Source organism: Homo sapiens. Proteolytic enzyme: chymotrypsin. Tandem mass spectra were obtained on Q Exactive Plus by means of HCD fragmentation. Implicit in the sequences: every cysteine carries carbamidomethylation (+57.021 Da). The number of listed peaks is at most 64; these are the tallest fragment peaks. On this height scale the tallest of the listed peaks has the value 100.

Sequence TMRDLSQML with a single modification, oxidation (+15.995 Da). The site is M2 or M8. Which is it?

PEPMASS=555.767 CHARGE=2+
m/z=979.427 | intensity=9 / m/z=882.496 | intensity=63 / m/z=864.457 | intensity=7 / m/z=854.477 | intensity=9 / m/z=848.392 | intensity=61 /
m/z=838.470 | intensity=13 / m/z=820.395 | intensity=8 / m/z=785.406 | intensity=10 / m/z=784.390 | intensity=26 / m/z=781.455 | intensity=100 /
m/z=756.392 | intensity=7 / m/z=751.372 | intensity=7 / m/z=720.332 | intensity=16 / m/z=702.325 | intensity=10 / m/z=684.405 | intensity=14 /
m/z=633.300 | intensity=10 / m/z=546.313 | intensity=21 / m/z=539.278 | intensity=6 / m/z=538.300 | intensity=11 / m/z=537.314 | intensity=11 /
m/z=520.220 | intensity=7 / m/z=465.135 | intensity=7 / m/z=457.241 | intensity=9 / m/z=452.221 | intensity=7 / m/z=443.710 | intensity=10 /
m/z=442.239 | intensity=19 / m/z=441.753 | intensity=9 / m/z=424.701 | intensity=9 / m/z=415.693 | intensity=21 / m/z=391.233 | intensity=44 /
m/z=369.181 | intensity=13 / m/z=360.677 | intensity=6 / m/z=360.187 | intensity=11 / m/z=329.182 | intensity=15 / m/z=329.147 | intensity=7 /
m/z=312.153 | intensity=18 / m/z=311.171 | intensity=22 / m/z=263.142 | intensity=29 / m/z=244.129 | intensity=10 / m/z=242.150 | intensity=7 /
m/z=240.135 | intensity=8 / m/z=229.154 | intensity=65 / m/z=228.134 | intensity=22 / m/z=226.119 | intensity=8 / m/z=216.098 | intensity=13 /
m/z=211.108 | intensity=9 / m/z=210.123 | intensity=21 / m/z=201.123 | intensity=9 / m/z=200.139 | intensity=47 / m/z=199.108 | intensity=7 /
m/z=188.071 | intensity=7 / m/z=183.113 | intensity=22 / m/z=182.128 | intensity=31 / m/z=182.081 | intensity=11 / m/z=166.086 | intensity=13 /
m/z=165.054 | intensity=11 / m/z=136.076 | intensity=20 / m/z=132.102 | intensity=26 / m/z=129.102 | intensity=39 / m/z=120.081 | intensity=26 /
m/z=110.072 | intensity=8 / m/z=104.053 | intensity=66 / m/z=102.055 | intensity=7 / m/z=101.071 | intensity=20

The modification lies on M2, hence TM[Oxidation]RDLSQML. M2, not M8, is consistent with y2 at 263.142, b6 at 720.332 and b7 at 848.392.

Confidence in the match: high, 99%
Peaks accounted for:
m/z 101.07: imm. Q
m/z 104.05: imm. M
m/z 132.10: y1
m/z 263.14: y2
m/z 311.17: internal LSQ-H2O
m/z 329.18: internal LSQ
m/z 360.68: b6²⁺
m/z 415.69: b7-H2O²⁺
m/z 424.70: b7²⁺
m/z 520.22: b4
m/z 633.30: b5
m/z 702.33: b6-H2O
m/z 720.33: b6
m/z 784.39: b7-CH4SO
m/z 820.40: a7
m/z 848.39: b7
m/z 979.43: b8